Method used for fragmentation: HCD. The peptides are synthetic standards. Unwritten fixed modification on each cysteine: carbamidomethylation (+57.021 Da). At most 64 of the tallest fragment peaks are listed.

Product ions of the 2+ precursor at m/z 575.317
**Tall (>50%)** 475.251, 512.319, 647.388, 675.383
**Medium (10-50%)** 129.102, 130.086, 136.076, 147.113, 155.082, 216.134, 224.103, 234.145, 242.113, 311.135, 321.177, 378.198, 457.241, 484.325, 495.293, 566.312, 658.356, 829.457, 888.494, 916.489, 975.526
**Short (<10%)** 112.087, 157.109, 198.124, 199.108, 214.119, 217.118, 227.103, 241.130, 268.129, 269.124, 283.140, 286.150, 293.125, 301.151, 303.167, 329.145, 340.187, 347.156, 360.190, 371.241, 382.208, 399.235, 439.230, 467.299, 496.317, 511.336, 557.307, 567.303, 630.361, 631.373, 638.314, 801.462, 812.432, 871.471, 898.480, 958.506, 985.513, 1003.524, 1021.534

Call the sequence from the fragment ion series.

In neutral form, the 2+ precursor at m/z 575.317 has a mass of 1148.619 Da.

Starting from water plus a proton (19.018), the y series reads from the C-terminus:
y1 147.113: +128.095 = K
y2 234.145: +87.032 = S
y3 321.177: +87.032 = S
y4 378.198: +57.021 = G
y5 475.251: +97.053 = P
y6 638.314: +163.063 = Y
Spacing between the final y ion and MH+: 511.31 = a gap, not read here

b ions, from the N-terminus, starting at a proton (1.007):
b2 286.150: +285.143 = possibly E + R, or V + W (order not shown)
b3 399.235: +113.085 = L/I
b4 512.319: +113.084 = L/I
b5 675.383: +163.064 = Y
b7 829.457: +154.074 = possibly G + P (order not shown)
b8 916.489: +87.032 = S
b9 1003.524: +87.035 = S
Difference between MH+ less water and the last b ion: 128.09 = K

Result: [gap 285.143]LLYPGSSK, incomplete where a mass is shown. L is written for L/I.

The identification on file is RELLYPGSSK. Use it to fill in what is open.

RE accounts for the 285.143 gap (calc. 285.144).
Peptide mass: 1148.619 Da (calculated).

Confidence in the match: secure, 99%
Fragment ions: 112.087 is R-NH3 immonium, 129.102 is y1-H2O, 130.086 is y1-NH3, 136.076 is Y immonium, 147.113 is y1, 155.082 is internal-PG, 216.134 is y2-H2O, 217.118 is y2-NH3, 224.103 is internal-PGS-H2O, 234.145 is y2, 242.113 is internal-PGS, 269.124 is b2-NH3, 286.150 is b2, 303.167 is y3-H2O, 321.177 is y3, 329.145 is internal-PGSS, 360.190 is y4-H2O, 371.241 is a3, 378.198 is y4, 382.208 is b3-NH3, 399.235 is b3, 457.241 is y5-H2O, 475.251 is y5, 484.325 is a4, 495.293 is b4-NH3, 512.319 is b4, 566.312 is precursor-H2O++, 638.314 is y6, 647.388 is a5, 658.356 is b5-NH3, 675.383 is b5, 801.462 is a7, 812.432 is b7-NH3, 829.457 is b7, 888.494 is a8, 898.480 is b8-H2O, 916.489 is b8, 975.526 is a9, 985.513 is b9-H2O, 1003.524 is b9